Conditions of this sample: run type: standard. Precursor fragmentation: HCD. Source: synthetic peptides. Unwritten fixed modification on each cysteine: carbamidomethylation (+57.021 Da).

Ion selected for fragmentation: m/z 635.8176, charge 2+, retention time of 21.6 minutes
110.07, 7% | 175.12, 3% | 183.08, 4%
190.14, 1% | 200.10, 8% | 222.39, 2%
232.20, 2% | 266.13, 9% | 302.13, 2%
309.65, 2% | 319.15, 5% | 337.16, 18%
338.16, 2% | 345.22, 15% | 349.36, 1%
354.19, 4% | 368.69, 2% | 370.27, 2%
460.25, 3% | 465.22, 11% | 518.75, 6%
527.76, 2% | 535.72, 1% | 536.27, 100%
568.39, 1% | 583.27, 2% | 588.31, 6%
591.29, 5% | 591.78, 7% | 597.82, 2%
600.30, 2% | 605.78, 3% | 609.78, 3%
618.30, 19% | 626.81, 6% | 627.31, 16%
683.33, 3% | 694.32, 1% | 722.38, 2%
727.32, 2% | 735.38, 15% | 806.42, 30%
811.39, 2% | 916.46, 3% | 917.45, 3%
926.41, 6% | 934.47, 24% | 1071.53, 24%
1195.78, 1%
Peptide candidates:
  AQHQAFQDGLR - 99%
PTMs: none | Matched intensity: 85% | Bonds covered: 9 of 10 | Measured neutral mass: 1269.621 Da
Fragment assignments:
110.07, 7% <imm H> | 175.12, 3% <y1> | 183.08, 4% <b2-NH3>
190.14, 1% <?> | 200.10, 8% <b2> | 222.39, 2% <?>
232.20, 2% <?> | 266.13, 9% <int. QH> | 302.13, 2% <?>
309.65, 2% <?> | 319.15, 5% <b3-H2O> | 337.16, 18% <b3>
338.16, 2% <?> | 345.22, 15% <y3> | 349.36, 1% <?>
354.19, 4% <?> | 368.69, 2% <?> | 370.27, 2% <?>
460.25, 3% <y4> | 465.22, 11% <b4> | 518.75, 6% <?>
527.76, 2% <y9-NH3++> | 535.72, 1% <?> | 536.27, 100% <y9++>
568.39, 1% <?> | 583.27, 2% <?> | 588.31, 6% <y5>
591.29, 5% <y10-H2O++> | 591.78, 7% <y10-NH3++> | 597.82, 2% <?>
600.30, 2% <y10++> | 605.78, 3% <?> | 609.78, 3% <?>
618.30, 19% <?> | 626.81, 6% <parent-H2O++> | 627.31, 16% <parent-NH3++>
683.33, 3% <b6> | 694.32, 1% <?> | 722.38, 2% <?>
727.32, 2% <?> | 735.38, 15% <y6> | 806.42, 30% <y7>
811.39, 2% <b7> | 916.46, 3% <y8-H2O> | 917.45, 3% <y8-NH3>
926.41, 6% <b8> | 934.47, 24% <y8> | 1071.53, 24% <y9>
1195.78, 1% <?>